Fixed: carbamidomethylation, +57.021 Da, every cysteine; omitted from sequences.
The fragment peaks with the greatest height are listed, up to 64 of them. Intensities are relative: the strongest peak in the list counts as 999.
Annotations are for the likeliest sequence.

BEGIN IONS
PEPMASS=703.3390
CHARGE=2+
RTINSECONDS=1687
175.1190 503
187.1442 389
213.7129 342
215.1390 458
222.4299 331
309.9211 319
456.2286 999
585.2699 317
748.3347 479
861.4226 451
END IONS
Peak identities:
| m/z | ion |
|---|---|
| 456.23 | y4 |
| 175.12 | y1 |
| 748.33 | y6 |
| 215.14 | b2 |
| 861.42 | y7 |
| 187.14 | a2 |
| 585.27 | y5 |
What it could be:
* LTGSADLYEHSGR: highly likely, 90%
* ITGSADLYEHSGR: less likely, 10%
I/L variants: identical fragment masses.
Modified residues: none; Formula: C59H92N18O22; Precursor error: +0.1 ppm; Explained intensity: 78%

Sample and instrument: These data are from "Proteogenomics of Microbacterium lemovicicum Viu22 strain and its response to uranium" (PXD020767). The sample was taken from Microbacterium sp. LEw-1055. The sample: strain: Viu22. Proteolysis: trypsin. Source instrument: Q Exactive HF.